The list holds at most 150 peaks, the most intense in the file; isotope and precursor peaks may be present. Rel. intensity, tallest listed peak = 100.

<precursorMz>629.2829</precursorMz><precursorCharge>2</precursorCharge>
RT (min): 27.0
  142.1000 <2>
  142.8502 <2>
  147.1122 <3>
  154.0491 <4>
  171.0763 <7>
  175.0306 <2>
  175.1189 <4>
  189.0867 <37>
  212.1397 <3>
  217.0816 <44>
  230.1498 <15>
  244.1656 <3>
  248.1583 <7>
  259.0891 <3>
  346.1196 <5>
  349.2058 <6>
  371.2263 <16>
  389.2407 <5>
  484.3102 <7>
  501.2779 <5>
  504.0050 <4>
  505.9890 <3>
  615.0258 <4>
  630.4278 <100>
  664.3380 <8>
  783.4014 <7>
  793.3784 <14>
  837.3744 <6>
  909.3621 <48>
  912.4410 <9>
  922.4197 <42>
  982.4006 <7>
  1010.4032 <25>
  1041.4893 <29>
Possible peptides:
  SEEEYRDTKT (0.99)
Modifications: none; Elemental formula: C51H80N14O23; Monoisotopic mass: 1256.5521 Da; Precursor mass error: -0.7 ppm; Share of listed intensity explained: 49%; Backbone bonds with an ion: 5 of 9; Precursor neutral mass: 1256.551 Da
Fragment annotation: a2 = 189.09 | b2 = 217.08 | y2-H2O = 230.15 | y2 = 248.16 | b3 = 346.12 | y3 = 349.21 | int. RDTK = 501.28 | y6 = 783.40 | b7 = 909.36 | y7 = 912.44 | b8 = 1010.40 | y8 = 1041.49

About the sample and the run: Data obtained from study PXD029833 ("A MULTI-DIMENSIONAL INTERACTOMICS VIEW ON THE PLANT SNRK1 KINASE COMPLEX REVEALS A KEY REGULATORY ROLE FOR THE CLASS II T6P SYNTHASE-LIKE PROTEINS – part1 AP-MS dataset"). The sample originates from Arabidopsis thaliana. Enzyme: trypsin.